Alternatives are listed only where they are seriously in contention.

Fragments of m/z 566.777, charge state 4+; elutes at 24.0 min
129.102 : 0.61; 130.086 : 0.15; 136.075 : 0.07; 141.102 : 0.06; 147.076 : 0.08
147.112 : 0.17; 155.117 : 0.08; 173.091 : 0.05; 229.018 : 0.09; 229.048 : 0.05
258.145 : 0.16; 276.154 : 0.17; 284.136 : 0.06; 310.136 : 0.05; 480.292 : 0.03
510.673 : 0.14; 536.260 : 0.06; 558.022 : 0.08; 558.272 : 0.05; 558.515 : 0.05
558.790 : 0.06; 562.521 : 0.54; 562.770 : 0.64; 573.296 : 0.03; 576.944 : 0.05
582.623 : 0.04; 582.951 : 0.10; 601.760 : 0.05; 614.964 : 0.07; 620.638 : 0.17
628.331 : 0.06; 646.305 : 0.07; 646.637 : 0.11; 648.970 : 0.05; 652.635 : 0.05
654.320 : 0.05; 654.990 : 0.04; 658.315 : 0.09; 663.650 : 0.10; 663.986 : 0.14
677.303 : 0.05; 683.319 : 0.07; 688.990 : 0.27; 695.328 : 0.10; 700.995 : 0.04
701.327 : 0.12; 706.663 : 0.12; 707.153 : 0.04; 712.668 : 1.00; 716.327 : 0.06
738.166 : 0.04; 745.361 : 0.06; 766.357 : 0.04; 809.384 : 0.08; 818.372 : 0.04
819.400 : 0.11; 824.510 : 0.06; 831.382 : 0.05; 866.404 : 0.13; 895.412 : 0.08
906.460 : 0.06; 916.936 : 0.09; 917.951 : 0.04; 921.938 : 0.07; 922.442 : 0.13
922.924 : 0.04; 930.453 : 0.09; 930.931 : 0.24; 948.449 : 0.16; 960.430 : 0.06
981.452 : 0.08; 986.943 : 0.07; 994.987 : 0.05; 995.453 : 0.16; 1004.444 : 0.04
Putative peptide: KAQFERDLQTRDEQNEEK
How sure: high
PTMs: none
Share of listed intensity explained: 58%
Bond coverage: 10 of 17
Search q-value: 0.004
Protein: Myosin-10 (MYH10, P35580)
Protein positions: 1573-1590
Taxon: Homo sapiens
Ions assigned: 129.102 y1-H2O, 130.086 y1-NH3, 147.112 y1, 258.145 y2-H2O, 276.154 y2, 558.790 b9^2+, 562.521 precursor-NH3^4+, 562.770 precursor-NH3^4+ isotope, 582.623 b14^3+, 620.638 b15^3+, 646.305 y15^3+, 646.637 y15^3+ isotope, 663.650 b16^3+, 663.986 b16^3+ isotope, 688.990 y16^3+, 695.328 y11^2+, 706.663 b17^3+, 712.668 y17^3+, 895.412 y14^2+, 921.938 b15-NH3^2+, 922.442 b15-NH3^2+ isotope, 930.453 b15^2+, 960.430 y15-NH3^2+, 994.987 b16^2+

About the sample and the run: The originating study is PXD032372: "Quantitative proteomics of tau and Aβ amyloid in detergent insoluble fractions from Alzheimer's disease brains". Organism of origin: Homo sapiens. Sample details: material: frontal cortex; clinical group: Alzheimer's disease. The peptides result from digestion with Lys-N. Instrument used: Orbitrap Eclipse. Fragmentation used: HCD.